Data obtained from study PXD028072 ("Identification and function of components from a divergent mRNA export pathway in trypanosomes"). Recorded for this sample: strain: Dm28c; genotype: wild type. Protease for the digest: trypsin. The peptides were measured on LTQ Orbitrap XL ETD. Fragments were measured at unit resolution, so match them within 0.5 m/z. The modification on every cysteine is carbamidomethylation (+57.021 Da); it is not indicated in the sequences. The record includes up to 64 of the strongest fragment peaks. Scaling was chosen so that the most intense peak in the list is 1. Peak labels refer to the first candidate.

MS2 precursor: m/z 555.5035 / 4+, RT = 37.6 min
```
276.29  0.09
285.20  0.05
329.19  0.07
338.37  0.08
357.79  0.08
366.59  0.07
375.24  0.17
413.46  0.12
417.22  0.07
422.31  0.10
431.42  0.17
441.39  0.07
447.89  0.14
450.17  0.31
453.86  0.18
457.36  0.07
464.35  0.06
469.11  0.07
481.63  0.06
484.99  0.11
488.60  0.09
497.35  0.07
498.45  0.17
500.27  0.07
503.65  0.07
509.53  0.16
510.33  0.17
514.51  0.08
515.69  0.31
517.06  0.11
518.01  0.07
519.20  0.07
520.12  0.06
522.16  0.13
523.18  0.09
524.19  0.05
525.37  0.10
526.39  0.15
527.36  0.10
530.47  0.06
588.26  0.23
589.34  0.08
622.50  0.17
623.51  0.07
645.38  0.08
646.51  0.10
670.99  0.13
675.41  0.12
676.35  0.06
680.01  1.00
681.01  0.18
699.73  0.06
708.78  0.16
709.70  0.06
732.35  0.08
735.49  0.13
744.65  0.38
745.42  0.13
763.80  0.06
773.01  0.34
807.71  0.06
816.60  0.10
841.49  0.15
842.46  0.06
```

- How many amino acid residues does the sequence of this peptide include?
  Its length is 19 residues.

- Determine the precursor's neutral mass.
  2217.985 Da. Working: subtract the proton mass 1.00728 from the m/z, then multiply by 4.

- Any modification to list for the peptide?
  Yes, list oxidation on M10.

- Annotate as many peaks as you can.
  276.29: y2+ +TR; 375.24: y3+ +V; 498.45: y8++; 622.50: y10++ +M[+15.9949]T; 680.01: y11++ +D; 453.86: y11+++; 744.65: y12++ +E; 773.01: y13++ +G; 515.69: y13+++; 816.60: y14++ +S; 285.20: b2+ +FH; 588.26: b5+ +SSE; 675.41: b6+ +S; 338.37: b6++; 732.35: b7+ +G; 431.42: b8++ +E; 488.60: b9++ +D; 841.49: b15++; 589.34: b5+ 13C; 676.35: b6+ 13C

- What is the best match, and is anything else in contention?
  FHSSESGEDM[+15.9949]TTLKDYVTR, 0.99

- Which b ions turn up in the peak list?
  b2, b5, b6, b7, b8, b9 and b15.